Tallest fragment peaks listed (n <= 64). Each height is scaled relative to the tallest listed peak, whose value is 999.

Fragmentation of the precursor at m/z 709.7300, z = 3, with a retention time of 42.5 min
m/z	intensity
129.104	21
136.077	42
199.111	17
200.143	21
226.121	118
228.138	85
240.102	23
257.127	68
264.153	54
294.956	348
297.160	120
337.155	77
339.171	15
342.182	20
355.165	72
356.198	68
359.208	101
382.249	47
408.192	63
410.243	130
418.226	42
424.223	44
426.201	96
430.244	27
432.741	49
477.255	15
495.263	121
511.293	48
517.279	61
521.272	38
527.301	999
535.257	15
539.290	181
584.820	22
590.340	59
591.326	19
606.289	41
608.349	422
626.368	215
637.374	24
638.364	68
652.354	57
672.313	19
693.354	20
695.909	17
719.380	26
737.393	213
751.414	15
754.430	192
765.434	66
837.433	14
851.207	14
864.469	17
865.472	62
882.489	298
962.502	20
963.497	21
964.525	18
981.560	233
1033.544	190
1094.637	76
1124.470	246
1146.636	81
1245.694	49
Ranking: {"PTPQAIEPQAIVQQVPAPSR": "99%"}
Mods: none
Formula: C94H155N27O29
Calculated mass: 2126.1484 Da
Intensity explained: 79%
Bonds covered: 14 of 19
Taxon: Homo sapiens
Precursor neutral mass: 2126.168 Da
Labelled peaks: {"527.301": "y5", "608.349": "b6", "882.489": "y8", "981.560": "y9", "626.368": "y6", "737.393": "b7", "754.430": "y7", "1033.544": "b10", "539.290": "int. PQAIE", "410.243": "int. PQAI", "495.263": "b5", "297.160": "int. PQA", "226.121": "int. PQ", "359.208": "y3", "426.201": "int. EPQA", "228.138": "int. VQ", "1146.636": "b11", "337.155": "int. EPQ-H2O", "1094.637": "y10", "355.165": "int. EPQ", "356.198": "int. VQQ", "638.364": "y12-H2O++", "257.127": "int. QQ", "865.472": "y8-NH3", "590.340": "b6-H2O", "264.153": "y5++", "1245.694": "b12", "432.741": "y8-H2O++", "424.223": "b4", "430.244": "y4", "719.380": "b7-H2O", "637.374": "int. PQAIVQ", "200.143": "int. VQ-CO", "342.182": "y3-NH3", "962.502": "b9", "591.326": "b6-NH3", "964.525": "y9-NH3", "864.469": "y8-H2O", "199.111": "b2", "695.909": "y13++", "751.414": "y14-H2O++", "477.255": "b5-H2O"}

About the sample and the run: Species sampled: Homo sapiens. Fragmentation was done with HCD.